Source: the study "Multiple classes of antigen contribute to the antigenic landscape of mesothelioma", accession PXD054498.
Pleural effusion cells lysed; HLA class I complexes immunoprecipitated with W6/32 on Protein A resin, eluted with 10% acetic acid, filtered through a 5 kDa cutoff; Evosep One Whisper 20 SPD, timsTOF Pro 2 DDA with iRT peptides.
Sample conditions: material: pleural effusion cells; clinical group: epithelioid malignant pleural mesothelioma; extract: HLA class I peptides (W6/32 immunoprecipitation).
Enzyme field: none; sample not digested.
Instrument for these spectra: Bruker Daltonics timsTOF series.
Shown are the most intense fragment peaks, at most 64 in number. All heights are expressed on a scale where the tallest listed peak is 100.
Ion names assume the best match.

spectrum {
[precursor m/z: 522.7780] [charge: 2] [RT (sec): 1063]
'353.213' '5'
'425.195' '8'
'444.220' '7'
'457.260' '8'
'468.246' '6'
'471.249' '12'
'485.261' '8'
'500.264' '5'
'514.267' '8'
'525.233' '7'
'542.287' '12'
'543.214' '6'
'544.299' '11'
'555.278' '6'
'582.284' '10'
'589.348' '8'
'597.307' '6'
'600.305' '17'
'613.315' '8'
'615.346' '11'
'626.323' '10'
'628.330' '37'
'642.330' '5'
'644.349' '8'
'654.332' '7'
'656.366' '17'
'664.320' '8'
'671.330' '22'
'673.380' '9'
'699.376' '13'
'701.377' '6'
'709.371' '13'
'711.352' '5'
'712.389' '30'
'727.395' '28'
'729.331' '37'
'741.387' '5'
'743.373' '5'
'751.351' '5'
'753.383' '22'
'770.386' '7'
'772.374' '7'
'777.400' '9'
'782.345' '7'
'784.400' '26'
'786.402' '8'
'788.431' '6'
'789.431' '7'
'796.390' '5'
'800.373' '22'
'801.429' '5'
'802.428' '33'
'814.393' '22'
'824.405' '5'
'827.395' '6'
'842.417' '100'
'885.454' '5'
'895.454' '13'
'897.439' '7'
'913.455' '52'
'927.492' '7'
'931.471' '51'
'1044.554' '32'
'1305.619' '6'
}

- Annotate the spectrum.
  500.26 [b4]; 514.27 [prec-NH3^2+]; 628.33 [b6]; 656.37 [y7-NH3]; 673.38 [y7]; 709.37 [b7-H2O]; 727.40 [b7]; 784.40 [y8-H2O]; 802.43 [y8]; 824.41 [b8-H2O]; 842.42 [b8]; 885.45 [a9]; 895.45 [b9-H2O]; 913.46 [b9]; 931.47 [y9]; 1044.55 [prec]

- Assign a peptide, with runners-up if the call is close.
  IEEKGAVDAL - 0.99